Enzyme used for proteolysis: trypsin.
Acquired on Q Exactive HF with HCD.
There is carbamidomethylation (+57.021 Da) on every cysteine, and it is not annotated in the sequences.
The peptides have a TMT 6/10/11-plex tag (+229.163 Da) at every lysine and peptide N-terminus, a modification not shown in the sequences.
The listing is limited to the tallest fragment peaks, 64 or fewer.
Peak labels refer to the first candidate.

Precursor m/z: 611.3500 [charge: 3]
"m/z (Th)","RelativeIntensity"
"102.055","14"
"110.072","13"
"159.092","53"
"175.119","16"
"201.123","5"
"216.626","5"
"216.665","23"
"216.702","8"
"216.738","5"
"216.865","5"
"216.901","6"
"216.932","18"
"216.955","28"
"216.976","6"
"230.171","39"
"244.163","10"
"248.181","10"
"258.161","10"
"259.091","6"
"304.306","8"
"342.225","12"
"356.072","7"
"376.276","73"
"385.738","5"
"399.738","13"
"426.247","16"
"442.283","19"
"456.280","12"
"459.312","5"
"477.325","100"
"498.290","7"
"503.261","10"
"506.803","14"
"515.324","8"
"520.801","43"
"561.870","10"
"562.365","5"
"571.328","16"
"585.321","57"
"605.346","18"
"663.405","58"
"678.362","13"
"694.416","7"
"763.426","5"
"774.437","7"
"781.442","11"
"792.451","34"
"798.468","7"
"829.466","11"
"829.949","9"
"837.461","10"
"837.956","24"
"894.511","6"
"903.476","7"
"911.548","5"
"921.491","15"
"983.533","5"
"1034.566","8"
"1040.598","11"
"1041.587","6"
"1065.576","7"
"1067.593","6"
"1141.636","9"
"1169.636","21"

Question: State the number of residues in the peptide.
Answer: Number of residues: 11.

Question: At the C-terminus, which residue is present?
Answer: Lysine, written K.

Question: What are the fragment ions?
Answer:
y1 +K	376.276
y2 +T	477.325
y3 +W	663.405
y4 +E	792.451
y5 +E	921.491
y6 +L	1034.566
b2²⁺ +RE	258.161
b5 +PVS	798.468
b5²⁺	399.738
b6 +L	911.548
b6²⁺	456.280
b7 +E	1040.598
b7²⁺	520.801
b8 +E	1169.636
b8²⁺	585.321
b9²⁺ +W	678.362
y2-H2O	459.312
y4-H2O	774.437
y5-H2O	903.476
b2-NH3	498.290
b4-NH3	694.416
b5-NH3	781.442
a8	1141.636
precursor-H2O³⁺	605.346
int SL	201.123
int EE	259.091
immonium E	102.055
immonium W	159.092
whole tag	230.171

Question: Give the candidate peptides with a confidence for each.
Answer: REPVSLEEWTK
Confidence in the match: 99%

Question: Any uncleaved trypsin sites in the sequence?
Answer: 1, namely after R1.

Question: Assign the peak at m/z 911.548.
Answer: The ion b6 gives the peak at m/z 911.548; it corresponds to the first 6 residues (REPVSL), charge 1+.

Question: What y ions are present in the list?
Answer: y1, y2, y3, y4, y5 and y6.

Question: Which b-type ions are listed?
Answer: b2, b5, b6, b7, b8 and b9.